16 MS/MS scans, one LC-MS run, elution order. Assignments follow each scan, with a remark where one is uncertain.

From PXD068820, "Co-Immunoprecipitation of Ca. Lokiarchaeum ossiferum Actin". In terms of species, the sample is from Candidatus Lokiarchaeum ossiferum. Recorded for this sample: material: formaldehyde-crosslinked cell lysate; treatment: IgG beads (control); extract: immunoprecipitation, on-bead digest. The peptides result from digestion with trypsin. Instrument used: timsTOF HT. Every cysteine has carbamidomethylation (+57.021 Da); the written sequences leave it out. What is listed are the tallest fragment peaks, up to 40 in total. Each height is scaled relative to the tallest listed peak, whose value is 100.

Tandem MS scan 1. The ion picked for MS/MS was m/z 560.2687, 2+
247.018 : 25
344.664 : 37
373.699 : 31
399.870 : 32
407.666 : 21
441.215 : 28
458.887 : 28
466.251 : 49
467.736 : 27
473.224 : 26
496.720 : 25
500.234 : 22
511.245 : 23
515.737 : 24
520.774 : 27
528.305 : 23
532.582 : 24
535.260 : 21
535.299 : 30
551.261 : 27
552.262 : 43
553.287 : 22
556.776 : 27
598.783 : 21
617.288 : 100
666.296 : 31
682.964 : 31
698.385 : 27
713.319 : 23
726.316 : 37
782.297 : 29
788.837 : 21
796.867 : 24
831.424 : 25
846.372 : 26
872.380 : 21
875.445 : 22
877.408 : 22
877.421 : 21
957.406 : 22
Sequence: KTSHMDCIK
Certainty: 0.45
Lower-ranked matches: nothing close
Assignments:
247.018 : 25 = ?
344.664 : 37 = ?
373.699 : 31 = ?
399.870 : 32 = ?
407.666 : 21 = ?
441.215 : 28 = ?
458.887 : 28 = ?
466.251 : 49 = ?
467.736 : 27 = ?
473.224 : 26 = ?
496.720 : 25 = ?
500.234 : 22 = ?
511.245 : 23 = ?
515.737 : 24 = ?
520.774 : 27 = ?
528.305 : 23 = ?
532.582 : 24 = ?
535.260 : 21 = y(4)
535.299 : 30 = ?
551.261 : 27 = precursor-H2O^2+
552.262 : 43 = ?
553.287 : 22 = ?
556.776 : 27 = ?
598.783 : 21 = ?
617.288 : 100 = ?
666.296 : 31 = y(5)
682.964 : 31 = ?
698.385 : 27 = ?
713.319 : 23 = ?
726.316 : 37 = ?
782.297 : 29 = ?
788.837 : 21 = ?
796.867 : 24 = ?
831.424 : 25 = ?
846.372 : 26 = ?
872.380 : 21 = y(7)-H2O
875.445 : 22 = ?
877.408 : 22 = ?
877.421 : 21 = ?
957.406 : 22 = ?

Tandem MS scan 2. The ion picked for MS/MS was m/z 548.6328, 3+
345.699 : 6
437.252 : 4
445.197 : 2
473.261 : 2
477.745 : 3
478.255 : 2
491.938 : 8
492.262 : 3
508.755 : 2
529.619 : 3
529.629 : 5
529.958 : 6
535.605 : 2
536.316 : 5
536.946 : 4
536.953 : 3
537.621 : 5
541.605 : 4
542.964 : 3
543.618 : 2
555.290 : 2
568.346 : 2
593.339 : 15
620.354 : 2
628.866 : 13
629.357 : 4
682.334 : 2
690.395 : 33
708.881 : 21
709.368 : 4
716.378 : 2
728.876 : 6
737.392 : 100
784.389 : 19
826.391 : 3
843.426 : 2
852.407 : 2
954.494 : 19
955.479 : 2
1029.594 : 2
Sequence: unassigned

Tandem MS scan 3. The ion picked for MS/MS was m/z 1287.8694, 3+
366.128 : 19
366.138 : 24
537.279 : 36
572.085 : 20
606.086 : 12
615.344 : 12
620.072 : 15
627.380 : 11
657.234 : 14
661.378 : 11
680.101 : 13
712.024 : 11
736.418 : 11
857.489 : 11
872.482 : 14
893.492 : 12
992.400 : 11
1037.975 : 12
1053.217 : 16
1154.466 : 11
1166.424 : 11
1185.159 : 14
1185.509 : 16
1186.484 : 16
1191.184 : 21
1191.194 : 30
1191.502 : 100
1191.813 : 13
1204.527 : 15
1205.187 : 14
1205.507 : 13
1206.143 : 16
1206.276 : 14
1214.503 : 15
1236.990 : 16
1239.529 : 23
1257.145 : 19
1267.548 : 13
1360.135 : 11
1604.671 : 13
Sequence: no confident match

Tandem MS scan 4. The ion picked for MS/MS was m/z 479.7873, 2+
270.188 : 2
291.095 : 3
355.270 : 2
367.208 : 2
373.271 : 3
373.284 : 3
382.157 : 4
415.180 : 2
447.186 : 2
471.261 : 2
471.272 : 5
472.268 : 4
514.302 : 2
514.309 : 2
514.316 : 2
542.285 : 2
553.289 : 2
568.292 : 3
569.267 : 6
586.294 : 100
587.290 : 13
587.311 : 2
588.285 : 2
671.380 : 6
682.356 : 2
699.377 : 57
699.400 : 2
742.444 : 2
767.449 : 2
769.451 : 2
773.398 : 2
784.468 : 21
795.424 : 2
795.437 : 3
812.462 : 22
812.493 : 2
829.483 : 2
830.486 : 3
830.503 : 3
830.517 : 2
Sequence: RLSNDLLK
Certainty: 0.75
Lower-ranked matches: nothing close
Assignments:
270.188 : 2 = b(2)
291.095 : 3 = ?
355.270 : 2 = y(3)-H2O
367.208 : 2 = ?
373.271 : 3 = ?
373.284 : 3 = y(3)
382.157 : 4 = ?
415.180 : 2 = ?
447.186 : 2 = ?
471.261 : 2 = ?
471.272 : 5 = b(4)
472.268 : 4 = ?
514.302 : 2 = ?
514.309 : 2 = ?
514.316 : 2 = ?
542.285 : 2 = ?
553.289 : 2 = ?
568.292 : 3 = b(5)-H2O
569.267 : 6 = b(5)-NH3
586.294 : 100 = b(5)
587.290 : 13 = ?
587.311 : 2 = ?
588.285 : 2 = ?
671.380 : 6 = y(6)-H2O
682.356 : 2 = b(6)-NH3
699.377 : 57 = b(6)
699.400 : 2 = ?
742.444 : 2 = ?
767.449 : 2 = ?
769.451 : 2 = ?
773.398 : 2 = ?
784.468 : 21 = y(7)-H2O
795.424 : 2 = ?
795.437 : 3 = b(7)-NH3
812.462 : 22 = b(7)
812.493 : 2 = ?
829.483 : 2 = ?
830.486 : 3 = ?
830.503 : 3 = ?
830.517 : 2 = ?

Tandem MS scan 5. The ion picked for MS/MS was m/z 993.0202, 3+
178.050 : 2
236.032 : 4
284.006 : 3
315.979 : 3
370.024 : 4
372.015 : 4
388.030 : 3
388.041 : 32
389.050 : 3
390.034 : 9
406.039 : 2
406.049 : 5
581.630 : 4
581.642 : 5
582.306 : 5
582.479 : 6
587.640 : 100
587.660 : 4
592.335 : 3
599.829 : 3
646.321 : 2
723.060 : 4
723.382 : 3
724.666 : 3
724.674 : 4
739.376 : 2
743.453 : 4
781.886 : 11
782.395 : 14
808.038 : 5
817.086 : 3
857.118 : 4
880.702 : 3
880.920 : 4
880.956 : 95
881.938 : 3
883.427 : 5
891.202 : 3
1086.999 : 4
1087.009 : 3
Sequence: unknown

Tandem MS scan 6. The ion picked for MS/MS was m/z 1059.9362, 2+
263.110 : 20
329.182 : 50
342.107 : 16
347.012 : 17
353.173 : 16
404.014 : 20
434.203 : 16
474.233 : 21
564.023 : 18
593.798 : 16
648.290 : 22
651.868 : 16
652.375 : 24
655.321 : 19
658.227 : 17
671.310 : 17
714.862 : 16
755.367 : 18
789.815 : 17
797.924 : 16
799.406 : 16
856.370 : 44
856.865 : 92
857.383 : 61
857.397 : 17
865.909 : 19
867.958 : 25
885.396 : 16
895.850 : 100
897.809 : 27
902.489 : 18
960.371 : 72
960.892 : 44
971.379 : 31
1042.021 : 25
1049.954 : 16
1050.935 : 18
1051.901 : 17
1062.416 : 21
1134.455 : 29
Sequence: unknown

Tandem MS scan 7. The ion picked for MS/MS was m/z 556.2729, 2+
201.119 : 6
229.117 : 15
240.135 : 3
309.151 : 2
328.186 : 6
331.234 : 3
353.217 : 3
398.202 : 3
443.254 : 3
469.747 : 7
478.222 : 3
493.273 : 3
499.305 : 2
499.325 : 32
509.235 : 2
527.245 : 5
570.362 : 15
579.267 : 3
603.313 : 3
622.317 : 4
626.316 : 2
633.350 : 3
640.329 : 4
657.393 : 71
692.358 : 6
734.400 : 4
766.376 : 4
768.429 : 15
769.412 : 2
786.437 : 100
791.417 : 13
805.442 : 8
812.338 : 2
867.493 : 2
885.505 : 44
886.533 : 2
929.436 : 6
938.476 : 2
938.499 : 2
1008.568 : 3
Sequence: [Acetyl]-MFGTCGIRK
Certainty: 0.90
Lower-ranked matches: nothing close
Monoisotopic mass: 1110.5314 Da
Precursor error: -0.2 ppm
Explained intensity: 7%
Protein: Phosphoglucomutase/phosphomannomutase (NEF87_004644, A0ABY6I0Y3)
Assignments:
201.119 : 6 = ?
229.117 : 15 = ?
240.135 : 3 = ?
309.151 : 2 = ?
328.186 : 6 = ?
331.234 : 3 = ?
353.217 : 3 = ?
398.202 : 3 = ?
443.254 : 3 = ?
469.747 : 7 = y(8)^2+
478.222 : 3 = ?
493.273 : 3 = ?
499.305 : 2 = ?
499.325 : 32 = ?
509.235 : 2 = ?
527.245 : 5 = ?
570.362 : 15 = ?
579.267 : 3 = ?
603.313 : 3 = ?
622.317 : 4 = ?
626.316 : 2 = ?
633.350 : 3 = y(5)
640.329 : 4 = ?
657.393 : 71 = ?
692.358 : 6 = ?
734.400 : 4 = y(6)
766.376 : 4 = ?
768.429 : 15 = ?
769.412 : 2 = ?
786.437 : 100 = ?
791.417 : 13 = y(7)
805.442 : 8 = ?
812.338 : 2 = ?
867.493 : 2 = ?
885.505 : 44 = ?
886.533 : 2 = ?
929.436 : 6 = ?
938.476 : 2 = ?
938.499 : 2 = ?
1008.568 : 3 = ?

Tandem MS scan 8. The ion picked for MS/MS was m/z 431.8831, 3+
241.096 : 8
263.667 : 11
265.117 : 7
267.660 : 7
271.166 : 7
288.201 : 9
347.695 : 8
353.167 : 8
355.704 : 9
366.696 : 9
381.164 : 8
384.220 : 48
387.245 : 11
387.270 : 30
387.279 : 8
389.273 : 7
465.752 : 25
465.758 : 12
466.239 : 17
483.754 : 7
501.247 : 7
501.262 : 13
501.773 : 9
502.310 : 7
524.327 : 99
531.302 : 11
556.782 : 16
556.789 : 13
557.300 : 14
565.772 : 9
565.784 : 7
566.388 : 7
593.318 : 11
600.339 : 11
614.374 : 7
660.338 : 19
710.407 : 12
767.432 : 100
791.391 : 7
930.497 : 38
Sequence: no peptide assigned

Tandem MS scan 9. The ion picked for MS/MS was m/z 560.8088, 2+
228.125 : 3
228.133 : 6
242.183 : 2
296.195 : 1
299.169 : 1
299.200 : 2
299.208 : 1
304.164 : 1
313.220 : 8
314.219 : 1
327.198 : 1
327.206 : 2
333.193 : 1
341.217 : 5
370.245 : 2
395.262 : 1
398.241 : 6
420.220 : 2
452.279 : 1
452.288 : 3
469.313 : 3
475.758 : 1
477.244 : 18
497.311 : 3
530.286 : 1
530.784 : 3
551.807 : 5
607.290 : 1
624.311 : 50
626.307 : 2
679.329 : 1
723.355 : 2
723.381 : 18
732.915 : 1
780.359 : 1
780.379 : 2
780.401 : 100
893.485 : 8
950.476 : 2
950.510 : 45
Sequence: none found

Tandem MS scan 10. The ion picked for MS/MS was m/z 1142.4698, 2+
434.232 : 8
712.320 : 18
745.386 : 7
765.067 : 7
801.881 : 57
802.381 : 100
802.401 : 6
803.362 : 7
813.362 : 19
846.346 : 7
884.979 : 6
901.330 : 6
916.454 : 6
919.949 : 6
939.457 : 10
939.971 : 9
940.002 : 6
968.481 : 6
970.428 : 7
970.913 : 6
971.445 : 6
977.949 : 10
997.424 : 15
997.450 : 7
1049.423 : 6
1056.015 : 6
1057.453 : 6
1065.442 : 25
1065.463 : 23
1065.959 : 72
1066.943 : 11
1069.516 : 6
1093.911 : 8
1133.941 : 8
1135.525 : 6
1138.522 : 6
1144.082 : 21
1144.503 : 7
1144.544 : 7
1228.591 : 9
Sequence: unidentified

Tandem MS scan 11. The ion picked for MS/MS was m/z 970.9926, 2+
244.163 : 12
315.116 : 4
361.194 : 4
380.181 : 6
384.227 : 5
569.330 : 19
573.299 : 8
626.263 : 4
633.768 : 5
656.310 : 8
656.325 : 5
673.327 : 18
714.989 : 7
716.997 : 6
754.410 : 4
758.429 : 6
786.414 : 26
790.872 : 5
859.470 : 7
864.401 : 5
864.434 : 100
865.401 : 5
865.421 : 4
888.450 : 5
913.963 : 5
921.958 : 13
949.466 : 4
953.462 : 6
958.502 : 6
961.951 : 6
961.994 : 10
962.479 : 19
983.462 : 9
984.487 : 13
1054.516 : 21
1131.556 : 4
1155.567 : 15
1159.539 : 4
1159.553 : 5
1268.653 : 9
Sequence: unidentified

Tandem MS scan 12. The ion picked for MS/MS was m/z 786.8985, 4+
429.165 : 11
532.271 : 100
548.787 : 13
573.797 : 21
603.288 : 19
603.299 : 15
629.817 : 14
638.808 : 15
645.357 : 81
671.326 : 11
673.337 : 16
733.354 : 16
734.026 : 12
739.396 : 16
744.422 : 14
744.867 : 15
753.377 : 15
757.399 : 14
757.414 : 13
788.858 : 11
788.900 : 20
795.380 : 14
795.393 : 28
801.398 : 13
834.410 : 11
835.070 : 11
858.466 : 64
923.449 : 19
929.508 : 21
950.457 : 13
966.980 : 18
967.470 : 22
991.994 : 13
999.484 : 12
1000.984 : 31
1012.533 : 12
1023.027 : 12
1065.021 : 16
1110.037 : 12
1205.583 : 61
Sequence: none found

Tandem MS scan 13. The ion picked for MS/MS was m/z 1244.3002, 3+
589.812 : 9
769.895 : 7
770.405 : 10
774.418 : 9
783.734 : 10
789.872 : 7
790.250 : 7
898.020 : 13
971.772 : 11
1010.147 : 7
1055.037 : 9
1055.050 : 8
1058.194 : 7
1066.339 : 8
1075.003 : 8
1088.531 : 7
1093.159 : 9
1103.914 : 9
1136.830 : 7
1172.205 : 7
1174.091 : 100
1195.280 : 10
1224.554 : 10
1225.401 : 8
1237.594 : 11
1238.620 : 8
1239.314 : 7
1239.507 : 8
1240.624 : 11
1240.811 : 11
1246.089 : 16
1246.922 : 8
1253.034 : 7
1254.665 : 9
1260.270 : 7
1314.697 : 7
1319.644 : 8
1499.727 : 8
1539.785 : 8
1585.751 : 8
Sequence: SESPAPFSAPKPVEPTPAPFSAPSTPSPAPFSAPSAPK
Certainty: 0.55
Lower-ranked matches: nothing close
Assignments:
589.812 : 9 = ?
769.895 : 7 = y(16)^2+
770.405 : 10 = ?
774.418 : 9 = ?
783.734 : 10 = ?
789.872 : 7 = ?
790.250 : 7 = ?
898.020 : 13 = ?
971.772 : 11 = ?
1010.147 : 7 = ?
1055.037 : 9 = y(22)^2+
1055.050 : 8 = ?
1058.194 : 7 = ?
1066.339 : 8 = ?
1075.003 : 8 = ?
1088.531 : 7 = b(22)-NH3^2+
1093.159 : 9 = ?
1103.914 : 9 = ?
1136.830 : 7 = ?
1172.205 : 7 = ?
1174.091 : 100 = ?
1195.280 : 10 = ?
1224.554 : 10 = ?
1225.401 : 8 = ?
1237.594 : 11 = ?
1238.620 : 8 = precursor-NH3^3+
1239.314 : 7 = ?
1239.507 : 8 = ?
1240.624 : 11 = ?
1240.811 : 11 = ?
1246.089 : 16 = ?
1246.922 : 8 = ?
1253.034 : 7 = ?
1254.665 : 9 = ?
1260.270 : 7 = ?
1314.697 : 7 = ?
1319.644 : 8 = ?
1499.727 : 8 = ?
1539.785 : 8 = ?
1585.751 : 8 = ?

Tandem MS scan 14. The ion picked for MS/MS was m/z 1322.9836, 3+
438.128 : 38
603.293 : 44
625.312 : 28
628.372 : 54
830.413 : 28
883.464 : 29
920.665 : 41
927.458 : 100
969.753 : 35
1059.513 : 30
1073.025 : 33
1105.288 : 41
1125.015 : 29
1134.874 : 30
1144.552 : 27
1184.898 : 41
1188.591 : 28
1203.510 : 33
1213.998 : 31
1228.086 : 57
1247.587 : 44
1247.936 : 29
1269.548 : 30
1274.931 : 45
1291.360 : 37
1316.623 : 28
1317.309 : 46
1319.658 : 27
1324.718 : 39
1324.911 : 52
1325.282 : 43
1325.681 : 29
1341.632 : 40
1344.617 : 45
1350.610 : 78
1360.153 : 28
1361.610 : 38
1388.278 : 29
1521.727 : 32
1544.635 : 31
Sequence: not identified

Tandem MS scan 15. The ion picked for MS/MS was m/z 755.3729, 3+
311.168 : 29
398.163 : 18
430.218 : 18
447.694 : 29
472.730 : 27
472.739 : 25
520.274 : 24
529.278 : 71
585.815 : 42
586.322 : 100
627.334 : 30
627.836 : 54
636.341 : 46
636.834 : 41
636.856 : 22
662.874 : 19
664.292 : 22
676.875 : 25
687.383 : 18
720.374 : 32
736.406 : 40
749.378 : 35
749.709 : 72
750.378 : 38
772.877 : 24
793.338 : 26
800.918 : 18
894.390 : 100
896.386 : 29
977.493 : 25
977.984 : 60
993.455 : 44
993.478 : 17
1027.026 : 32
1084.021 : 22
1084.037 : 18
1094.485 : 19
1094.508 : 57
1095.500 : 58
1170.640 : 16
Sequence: none found

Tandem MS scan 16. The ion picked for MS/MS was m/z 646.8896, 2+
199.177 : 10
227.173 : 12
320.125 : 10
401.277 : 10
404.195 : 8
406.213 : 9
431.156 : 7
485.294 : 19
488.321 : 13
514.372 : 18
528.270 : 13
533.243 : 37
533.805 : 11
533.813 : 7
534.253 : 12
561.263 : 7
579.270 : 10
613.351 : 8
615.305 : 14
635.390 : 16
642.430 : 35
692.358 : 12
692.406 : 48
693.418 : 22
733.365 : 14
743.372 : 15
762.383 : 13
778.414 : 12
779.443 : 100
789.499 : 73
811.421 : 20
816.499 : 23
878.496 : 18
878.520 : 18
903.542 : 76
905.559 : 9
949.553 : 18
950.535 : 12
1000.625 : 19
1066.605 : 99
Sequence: LLYNFQILLR
Certainty: 0.95
Lower-ranked matches: nothing close
Monoisotopic mass: 1291.7652 Da
Precursor error: -0.5 ppm
Explained intensity: 37%
Protein: ATP-dependent endonuclease (NEF87_004852, A0ABY6I0B8)
Assignments:
199.177 : 10 = ?
227.173 : 12 = b(2)
320.125 : 10 = ?
401.277 : 10 = ?
404.195 : 8 = ?
406.213 : 9 = ?
431.156 : 7 = ?
485.294 : 19 = ?
488.321 : 13 = ?
514.372 : 18 = y(4)
528.270 : 13 = ?
533.243 : 37 = ?
533.805 : 11 = y(8)^2+
533.813 : 7 = ?
534.253 : 12 = ?
561.263 : 7 = ?
579.270 : 10 = ?
613.351 : 8 = ?
615.305 : 14 = ?
635.390 : 16 = ?
642.430 : 35 = y(5)
692.358 : 12 = ?
692.406 : 48 = ?
693.418 : 22 = ?
733.365 : 14 = ?
743.372 : 15 = ?
762.383 : 13 = b(6)-NH3
778.414 : 12 = ?
779.443 : 100 = ?
789.499 : 73 = y(6)
811.421 : 20 = ?
816.499 : 23 = ?
878.496 : 18 = ?
878.520 : 18 = ?
903.542 : 76 = y(7)
905.559 : 9 = ?
949.553 : 18 = ?
950.535 : 12 = ?
1000.625 : 19 = ?
1066.605 : 99 = y(8)